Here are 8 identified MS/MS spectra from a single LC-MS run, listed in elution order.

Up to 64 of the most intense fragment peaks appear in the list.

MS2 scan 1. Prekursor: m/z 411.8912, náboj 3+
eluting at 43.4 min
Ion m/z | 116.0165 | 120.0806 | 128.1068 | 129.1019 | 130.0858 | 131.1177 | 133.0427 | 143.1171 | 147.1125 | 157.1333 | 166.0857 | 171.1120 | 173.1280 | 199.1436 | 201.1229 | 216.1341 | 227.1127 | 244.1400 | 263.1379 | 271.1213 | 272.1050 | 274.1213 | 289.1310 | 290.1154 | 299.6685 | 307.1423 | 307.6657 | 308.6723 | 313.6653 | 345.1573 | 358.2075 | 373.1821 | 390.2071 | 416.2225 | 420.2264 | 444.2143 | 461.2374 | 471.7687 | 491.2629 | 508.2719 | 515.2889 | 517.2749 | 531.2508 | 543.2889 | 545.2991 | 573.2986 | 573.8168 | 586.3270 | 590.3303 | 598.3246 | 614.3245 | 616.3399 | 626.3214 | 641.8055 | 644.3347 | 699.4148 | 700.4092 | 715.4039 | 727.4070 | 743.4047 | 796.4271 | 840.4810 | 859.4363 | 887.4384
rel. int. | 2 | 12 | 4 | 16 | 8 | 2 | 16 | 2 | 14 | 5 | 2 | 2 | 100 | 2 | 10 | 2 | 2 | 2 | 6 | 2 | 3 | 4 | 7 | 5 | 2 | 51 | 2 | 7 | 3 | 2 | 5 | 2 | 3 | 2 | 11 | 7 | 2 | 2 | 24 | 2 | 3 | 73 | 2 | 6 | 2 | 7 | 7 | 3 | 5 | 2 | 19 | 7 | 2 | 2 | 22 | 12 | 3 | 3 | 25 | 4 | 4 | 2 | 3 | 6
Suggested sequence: SLSREAVAIC[Carbamidomethyl]K (prob. 99%)
Mods: carbamidomethylation on C10; Molecular formula: C51H92N16O17S; Calculated monoisotopic mass: 1232.6547 Da; Precursor error: -2.4 ppm; Share of listed intensity explained: 72%; Backbone bonds with an ion: 8 of 10
Marked peaks: [(173.13, "a2"), (517.27, "y9^2+"), (307.14, "y2"), (491.26, "y4"), (644.33, "b6"), (133.04, "imm C(cam)"), (129.10, "y1-H2O"), (147.11, "y1"), (420.23, "y3"), (201.12, "b2"), (130.09, "y1-NH3"), (573.82, "y10^2+"), (573.30, "b5"), (289.13, "y2-H2O"), (616.34, "a6"), (290.12, "y2-NH3"), (590.33, "y5"), (743.40, "b7"), (274.12, "IC[Carbamidomethyl] internal"), (796.43, "b8-H2O"), (715.40, "a7"), (313.67, "b6-H2O^2+"), (373.18, "SRE internal"), (626.32, "b6-H2O"), (345.16, "AIC[Carbamidomethyl] internal"), (244.14, "SR internal"), (143.12, "AV-CO internal"), (508.27, "y9-H2O^2+"), (171.11, "AV internal"), (545.30, "a5")]

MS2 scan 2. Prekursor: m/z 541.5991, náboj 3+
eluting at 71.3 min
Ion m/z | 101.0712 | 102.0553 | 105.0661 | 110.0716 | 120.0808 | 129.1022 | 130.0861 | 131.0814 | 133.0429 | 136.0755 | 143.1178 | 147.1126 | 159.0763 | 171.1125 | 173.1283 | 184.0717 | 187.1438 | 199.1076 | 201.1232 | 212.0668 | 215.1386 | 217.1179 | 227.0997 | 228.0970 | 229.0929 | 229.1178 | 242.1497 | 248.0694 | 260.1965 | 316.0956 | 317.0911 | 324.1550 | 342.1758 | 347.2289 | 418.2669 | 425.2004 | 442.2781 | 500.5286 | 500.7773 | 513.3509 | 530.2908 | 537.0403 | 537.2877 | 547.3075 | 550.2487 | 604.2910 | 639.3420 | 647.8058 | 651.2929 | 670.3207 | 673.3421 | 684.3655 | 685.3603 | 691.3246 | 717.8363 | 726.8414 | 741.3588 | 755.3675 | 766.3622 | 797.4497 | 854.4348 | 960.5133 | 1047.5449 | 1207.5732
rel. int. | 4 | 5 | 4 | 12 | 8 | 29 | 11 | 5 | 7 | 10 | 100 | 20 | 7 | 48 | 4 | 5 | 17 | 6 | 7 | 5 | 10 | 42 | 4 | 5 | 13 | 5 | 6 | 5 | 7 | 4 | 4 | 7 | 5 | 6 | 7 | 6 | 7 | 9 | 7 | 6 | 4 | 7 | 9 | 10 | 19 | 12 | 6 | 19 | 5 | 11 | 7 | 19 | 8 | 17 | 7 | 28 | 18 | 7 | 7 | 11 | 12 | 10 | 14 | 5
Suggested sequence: AVASSC[Carbamidomethyl]SYLHEASLK (prob. 99%)
Mods: carbamidomethylation on C6; Molecular formula: C69H111N19O24S; Calculated monoisotopic mass: 1621.7770 Da; Precursor error: -0.9 ppm; Share of listed intensity explained: 59%; Backbone bonds with an ion: 13 of 14
Marked peaks: [(143.12, "a2"), (171.11, "b2"), (129.10, "y1-H2O"), (726.84, "y13^2+"), (147.11, "y1"), (647.81, "y11^2+"), (684.37, "y6"), (691.32, "y12^2+"), (1047.54, "y9"), (604.29, "y10^2+"), (110.07, "imm H"), (130.09, "y1-NH3"), (797.45, "y7"), (136.08, "imm Y"), (547.31, "y5"), (960.51, "y8"), (260.20, "y2"), (133.04, "imm C(cam)"), (717.84, "y13-H2O^2+"), (418.27, "y4"), (201.12, "y4-NH3^2+"), (159.08, "AS internal"), (242.15, "b3"), (347.23, "y3"), (102.06, "imm E"), (131.08, "AS-CO internal"), (1207.57, "y10"), (248.07, "SC[Carbamidomethyl] internal")]

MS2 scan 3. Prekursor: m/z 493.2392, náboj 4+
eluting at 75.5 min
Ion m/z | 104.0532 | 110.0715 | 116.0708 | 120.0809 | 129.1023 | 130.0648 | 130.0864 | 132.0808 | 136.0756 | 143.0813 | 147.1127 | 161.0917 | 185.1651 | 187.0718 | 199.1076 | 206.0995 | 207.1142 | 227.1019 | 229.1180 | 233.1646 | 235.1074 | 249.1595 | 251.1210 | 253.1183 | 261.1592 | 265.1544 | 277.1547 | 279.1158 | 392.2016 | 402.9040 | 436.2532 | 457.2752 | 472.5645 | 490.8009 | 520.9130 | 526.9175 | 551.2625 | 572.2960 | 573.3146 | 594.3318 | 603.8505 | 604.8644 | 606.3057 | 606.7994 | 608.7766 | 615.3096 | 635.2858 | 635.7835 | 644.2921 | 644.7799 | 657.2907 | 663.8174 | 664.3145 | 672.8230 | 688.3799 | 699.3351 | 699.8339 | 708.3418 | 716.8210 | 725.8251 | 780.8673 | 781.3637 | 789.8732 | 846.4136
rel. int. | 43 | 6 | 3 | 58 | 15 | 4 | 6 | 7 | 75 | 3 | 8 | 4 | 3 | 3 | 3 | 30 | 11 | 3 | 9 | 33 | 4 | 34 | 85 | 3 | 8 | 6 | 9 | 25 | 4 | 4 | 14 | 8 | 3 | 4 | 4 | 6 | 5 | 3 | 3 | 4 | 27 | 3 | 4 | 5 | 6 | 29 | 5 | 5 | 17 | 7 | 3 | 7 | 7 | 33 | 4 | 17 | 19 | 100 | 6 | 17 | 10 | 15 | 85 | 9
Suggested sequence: MFLYADNEDRAGRFHK (prob. 90%)
Mods: none; Molecular formula: C87H128N26O25S; Calculated monoisotopic mass: 1968.9265 Da; Precursor error: +0.6 ppm; Share of listed intensity explained: 79%; Backbone bonds with an ion: 7 of 15
Marked peaks: [(708.34, "y12^2+"), (789.87, "y13^2+"), (251.12, "a2"), (136.08, "imm Y"), (120.08, "imm F"), (104.05, "imm M"), (249.16, "LY-CO internal"), (672.82, "y11^2+"), (233.16, "FL-CO internal"), (615.31, "y10^2+"), (279.12, "b2"), (699.83, "y12-NH3^2+"), (699.34, "y12-H2O^2+"), (781.36, "y13-NH3^2+"), (129.10, "y1-H2O"), (436.25, "y7^2+"), (207.11, "YA-CO internal"), (780.87, "y13-H2O^2+"), (846.41, "y14^2+"), (277.15, "LY internal"), (261.16, "FL internal"), (147.11, "y1"), (664.31, "y11-NH3^2+"), (663.82, "y11-H2O^2+"), (110.07, "imm H"), (526.92, "y13^3+"), (130.09, "y1-NH3"), (606.80, "y10-NH3^2+"), (392.20, "b3"), (606.31, "y10-H2O^2+"), (235.11, "YA internal"), (472.56, "y12^3+"), (187.07, "AD internal")]

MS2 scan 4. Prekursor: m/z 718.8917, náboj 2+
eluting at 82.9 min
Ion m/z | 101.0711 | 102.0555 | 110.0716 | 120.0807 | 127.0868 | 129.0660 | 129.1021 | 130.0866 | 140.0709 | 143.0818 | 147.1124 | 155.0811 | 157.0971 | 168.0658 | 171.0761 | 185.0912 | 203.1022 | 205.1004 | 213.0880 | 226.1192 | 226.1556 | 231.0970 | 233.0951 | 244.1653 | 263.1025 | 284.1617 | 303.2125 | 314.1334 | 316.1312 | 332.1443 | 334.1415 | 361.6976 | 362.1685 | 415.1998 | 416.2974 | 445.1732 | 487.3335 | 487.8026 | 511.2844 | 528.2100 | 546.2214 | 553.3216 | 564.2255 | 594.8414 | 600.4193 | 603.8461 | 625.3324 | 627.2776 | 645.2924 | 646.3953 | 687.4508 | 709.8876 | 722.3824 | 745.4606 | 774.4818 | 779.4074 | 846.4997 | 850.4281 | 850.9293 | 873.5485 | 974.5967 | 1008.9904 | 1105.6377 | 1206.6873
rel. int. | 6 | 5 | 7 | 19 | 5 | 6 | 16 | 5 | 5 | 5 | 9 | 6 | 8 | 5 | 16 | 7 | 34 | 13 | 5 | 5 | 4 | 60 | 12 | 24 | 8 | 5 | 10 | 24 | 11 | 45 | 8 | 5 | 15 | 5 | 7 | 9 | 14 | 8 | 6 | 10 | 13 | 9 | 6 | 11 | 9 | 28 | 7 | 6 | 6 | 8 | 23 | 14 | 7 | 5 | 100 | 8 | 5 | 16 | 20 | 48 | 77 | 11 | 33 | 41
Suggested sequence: TETMTVSSLAIRK (prob. 99%)
Mods: none; Molecular formula: C60H109N17O21S; Calculated monoisotopic mass: 1435.7705 Da; Precursor error: -1.1 ppm; Share of listed intensity explained: 72%; Backbone bonds with an ion: 11 of 12
Marked peaks: [(774.48, "y7"), (974.60, "y9"), (231.10, "b2"), (873.55, "y8"), (332.14, "b3"), (1206.69, "y11"), (203.10, "a2"), (1105.64, "y10"), (603.85, "y11^2+"), (314.13, "b3-H2O"), (687.45, "y6"), (129.10, "y1-H2O"), (487.33, "y4"), (709.89, "p-H2O^2+"), (546.22, "b5-H2O"), (205.10, "TM-CO internal"), (233.10, "TM internal"), (316.13, "TMT-H2O internal"), (594.84, "y11-H2O^2+"), (303.21, "y2"), (445.17, "b4-H2O"), (147.11, "y1"), (553.32, "y10^2+"), (600.42, "y5"), (487.80, "y9^2+"), (334.14, "TMT internal"), (416.30, "y3"), (645.29, "b6-H2O"), (130.09, "y1-NH3"), (213.09, "b2-H2O"), (102.06, "imm E")]

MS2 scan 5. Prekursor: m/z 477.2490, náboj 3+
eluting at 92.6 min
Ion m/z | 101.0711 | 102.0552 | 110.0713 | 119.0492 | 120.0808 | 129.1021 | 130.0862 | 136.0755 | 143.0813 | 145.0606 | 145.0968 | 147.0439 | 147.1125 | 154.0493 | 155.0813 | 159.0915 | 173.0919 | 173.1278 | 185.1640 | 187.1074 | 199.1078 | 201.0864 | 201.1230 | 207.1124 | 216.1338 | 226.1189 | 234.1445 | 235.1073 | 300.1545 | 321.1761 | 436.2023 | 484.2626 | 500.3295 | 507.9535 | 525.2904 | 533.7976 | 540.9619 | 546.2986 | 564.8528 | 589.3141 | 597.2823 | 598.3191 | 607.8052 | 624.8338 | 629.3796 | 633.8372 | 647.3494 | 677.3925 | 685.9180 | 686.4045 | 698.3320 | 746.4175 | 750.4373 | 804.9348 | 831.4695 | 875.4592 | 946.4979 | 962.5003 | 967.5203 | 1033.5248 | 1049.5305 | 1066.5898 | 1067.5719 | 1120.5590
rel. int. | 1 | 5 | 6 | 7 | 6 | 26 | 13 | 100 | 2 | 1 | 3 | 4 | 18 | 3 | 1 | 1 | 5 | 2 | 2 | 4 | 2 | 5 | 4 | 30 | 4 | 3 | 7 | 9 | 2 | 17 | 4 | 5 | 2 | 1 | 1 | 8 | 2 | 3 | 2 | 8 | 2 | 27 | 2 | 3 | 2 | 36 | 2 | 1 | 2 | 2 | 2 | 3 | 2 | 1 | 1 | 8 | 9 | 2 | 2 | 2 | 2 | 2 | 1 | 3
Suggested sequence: YAEVLRYVDSSK (prob. 99%)
Mods: none; Molecular formula: C64H100N16O21; Calculated monoisotopic mass: 1428.7249 Da; Precursor error: +0.2 ppm; Share of listed intensity explained: 75%; Backbone bonds with an ion: 9 of 11
Marked peaks: [(136.08, "imm Y"), (633.84, "y11^2+"), (207.11, "a2"), (598.32, "y10^2+"), (129.10, "y1-H2O"), (147.11, "y1"), (321.18, "y3"), (130.09, "y1-NH3"), (235.11, "b2"), (533.80, "y9^2+"), (589.31, "y10-H2O^2+"), (234.14, "y2"), (173.09, "AE-CO internal"), (201.09, "AE internal"), (484.26, "y8^2+"), (102.06, "imm E"), (436.20, "y4"), (216.13, "y2-H2O"), (624.83, "y11-H2O^2+"), (698.33, "y6"), (967.52, "y8"), (300.15, "AEV internal"), (1066.59, "y9")]

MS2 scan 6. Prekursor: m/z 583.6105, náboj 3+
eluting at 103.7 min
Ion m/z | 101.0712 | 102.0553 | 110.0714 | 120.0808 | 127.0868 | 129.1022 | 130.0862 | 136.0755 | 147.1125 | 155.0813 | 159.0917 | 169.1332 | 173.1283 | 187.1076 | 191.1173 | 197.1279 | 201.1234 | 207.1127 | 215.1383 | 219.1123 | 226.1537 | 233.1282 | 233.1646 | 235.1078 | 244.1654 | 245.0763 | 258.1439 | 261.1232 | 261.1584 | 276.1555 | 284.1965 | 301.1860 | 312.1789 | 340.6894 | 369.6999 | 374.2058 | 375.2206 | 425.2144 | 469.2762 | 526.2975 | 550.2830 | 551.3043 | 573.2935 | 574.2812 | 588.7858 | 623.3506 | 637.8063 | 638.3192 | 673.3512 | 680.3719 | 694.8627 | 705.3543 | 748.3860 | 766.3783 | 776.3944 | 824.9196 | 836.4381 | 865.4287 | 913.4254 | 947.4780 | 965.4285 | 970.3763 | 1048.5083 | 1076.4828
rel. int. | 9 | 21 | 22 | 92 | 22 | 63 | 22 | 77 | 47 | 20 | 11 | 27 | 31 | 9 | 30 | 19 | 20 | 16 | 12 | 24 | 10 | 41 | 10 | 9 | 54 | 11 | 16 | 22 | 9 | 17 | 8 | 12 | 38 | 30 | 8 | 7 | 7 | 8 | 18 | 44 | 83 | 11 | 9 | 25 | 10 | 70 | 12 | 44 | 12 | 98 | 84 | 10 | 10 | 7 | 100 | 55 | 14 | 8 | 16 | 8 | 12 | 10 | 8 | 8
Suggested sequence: FAFSSEDEGVGPGPAGPK (prob. 99%)
Mods: none; Molecular formula: C78H113N19O27; Calculated monoisotopic mass: 1747.8053 Da; Precursor error: +2.5 ppm; Share of listed intensity explained: 40%; Backbone bonds with an ion: 9 of 17
Marked peaks: [(680.37, "y8"), (120.08, "imm F"), (623.35, "y7"), (129.10, "y1-H2O"), (244.17, "y2"), (147.11, "y1"), (526.30, "y6"), (312.18, "y7^2+"), (191.12, "a2"), (340.69, "y8^2+"), (219.11, "b2"), (130.09, "y1-NH3"), (102.06, "imm E"), (469.28, "y5"), (301.19, "y3"), (970.38, "b9"), (226.15, "y2-H2O")]

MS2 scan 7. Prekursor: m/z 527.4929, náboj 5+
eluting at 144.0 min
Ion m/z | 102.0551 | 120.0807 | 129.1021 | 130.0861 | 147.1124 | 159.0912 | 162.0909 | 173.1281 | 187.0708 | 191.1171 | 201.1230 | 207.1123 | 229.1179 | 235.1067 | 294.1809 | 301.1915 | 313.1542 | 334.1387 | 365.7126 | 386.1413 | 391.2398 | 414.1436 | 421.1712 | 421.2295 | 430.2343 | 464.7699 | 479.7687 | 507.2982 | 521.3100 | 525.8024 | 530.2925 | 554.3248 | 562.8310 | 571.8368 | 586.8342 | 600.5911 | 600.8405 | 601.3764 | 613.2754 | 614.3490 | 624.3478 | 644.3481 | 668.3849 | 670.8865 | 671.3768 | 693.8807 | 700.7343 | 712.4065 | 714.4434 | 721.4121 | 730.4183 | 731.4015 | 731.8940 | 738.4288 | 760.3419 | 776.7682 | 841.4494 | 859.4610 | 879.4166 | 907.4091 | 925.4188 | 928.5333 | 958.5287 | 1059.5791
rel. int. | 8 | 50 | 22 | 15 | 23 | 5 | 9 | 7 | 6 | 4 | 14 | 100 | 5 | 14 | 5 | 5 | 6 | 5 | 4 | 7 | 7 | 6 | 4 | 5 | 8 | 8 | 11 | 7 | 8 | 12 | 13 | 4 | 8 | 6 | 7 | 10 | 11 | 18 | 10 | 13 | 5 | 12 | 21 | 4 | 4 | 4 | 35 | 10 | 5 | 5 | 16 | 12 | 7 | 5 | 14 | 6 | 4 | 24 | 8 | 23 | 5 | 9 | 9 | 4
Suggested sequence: SFADLPHRPLLVDLTVEEGQRLK (prob. 99%)
Mods: none; Molecular formula: C118H193N33O35; Calculated monoisotopic mass: 2632.4337 Da; Precursor error: -2.1 ppm; Share of listed intensity explained: 70%; Backbone bonds with an ion: 14 of 22
Marked peaks: [(207.11, "a2"), (120.08, "imm F"), (700.73, "y18^3+"), (859.46, "y7"), (147.11, "y1"), (129.10, "y1-H2O"), (668.38, "y17^3+"), (601.38, "y5"), (730.42, "y6"), (130.09, "y1-NH3"), (201.12, "TV internal"), (235.11, "b2"), (530.29, "y9^2+"), (644.35, "y11^2+"), (731.40, "b13^2+"), (479.77, "y8^2+"), (712.41, "y6-H2O"), (958.53, "y8"), (430.23, "y7^2+"), (102.06, "imm E"), (586.83, "y10^2+"), (173.13, "TV-CO internal"), (187.07, "AD internal"), (776.77, "y20^3+"), (738.43, "y19^3+"), (334.14, "FAD internal"), (624.35, "b11^2+"), (421.23, "y7-H2O^2+"), (714.44, "PHRPLL internal"), (229.12, "DL internal"), (301.19, "y5^2+"), (841.45, "y7-H2O"), (421.17, "b4"), (693.88, "y12^2+"), (1059.58, "y9"), (365.71, "y6^2+")]

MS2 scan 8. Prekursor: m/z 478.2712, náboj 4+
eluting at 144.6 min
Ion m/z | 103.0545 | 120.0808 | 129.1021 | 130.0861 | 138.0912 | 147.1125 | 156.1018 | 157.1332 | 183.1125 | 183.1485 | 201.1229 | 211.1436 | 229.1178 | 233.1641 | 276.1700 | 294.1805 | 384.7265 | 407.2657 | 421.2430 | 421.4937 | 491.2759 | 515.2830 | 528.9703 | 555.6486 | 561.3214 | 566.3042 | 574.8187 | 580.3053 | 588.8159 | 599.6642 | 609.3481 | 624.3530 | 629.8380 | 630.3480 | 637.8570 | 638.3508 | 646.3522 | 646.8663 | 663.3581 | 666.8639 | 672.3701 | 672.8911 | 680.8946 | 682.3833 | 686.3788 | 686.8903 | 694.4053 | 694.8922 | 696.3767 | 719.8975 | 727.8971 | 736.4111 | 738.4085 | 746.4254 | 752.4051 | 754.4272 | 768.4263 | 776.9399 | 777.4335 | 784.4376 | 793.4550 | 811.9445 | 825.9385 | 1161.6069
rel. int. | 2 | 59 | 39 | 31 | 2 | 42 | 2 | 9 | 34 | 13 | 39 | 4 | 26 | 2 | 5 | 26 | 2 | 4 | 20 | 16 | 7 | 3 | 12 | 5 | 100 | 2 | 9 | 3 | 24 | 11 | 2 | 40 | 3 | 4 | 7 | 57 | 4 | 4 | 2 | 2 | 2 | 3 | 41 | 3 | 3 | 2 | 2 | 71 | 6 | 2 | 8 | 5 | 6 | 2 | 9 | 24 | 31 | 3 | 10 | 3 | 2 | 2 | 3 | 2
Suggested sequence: LDPITGRSRGFGFVLFK (prob. 90%)
Mods: none; Molecular formula: C90H140N24O22; Calculated monoisotopic mass: 1909.0574 Da; Precursor error: -0.9 ppm; Share of listed intensity explained: 50%; Backbone bonds with an ion: 7 of 16
Marked peaks: [(561.32, "y15^3+"), (120.08, "imm F"), (147.11, "y1"), (129.10, "y1-H2O"), (201.12, "a2"), (130.09, "y1-NH3"), (229.12, "b2"), (294.18, "y2"), (421.24, "b4-H2O"), (183.15, "PI-CO internal"), (528.97, "y14^3+"), (599.66, "y16^3+"), (752.41, "b14^2+"), (727.90, "y13-NH3^2+"), (491.28, "y13^3+"), (276.17, "y2-H2O"), (736.41, "y13^2+"), (407.27, "y3"), (211.14, "PI internal"), (784.44, "y14-NH3^2+")]

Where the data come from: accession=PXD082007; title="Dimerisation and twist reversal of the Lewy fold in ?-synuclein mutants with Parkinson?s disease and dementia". The sample comes from Homo sapiens. Sample conditions: material: brain; extract: sarkosyl-insoluble fraction; method: label-free LC-MS/MS, Q Exactive Plus. Enzyme: trypsin. Fragmented by HCD.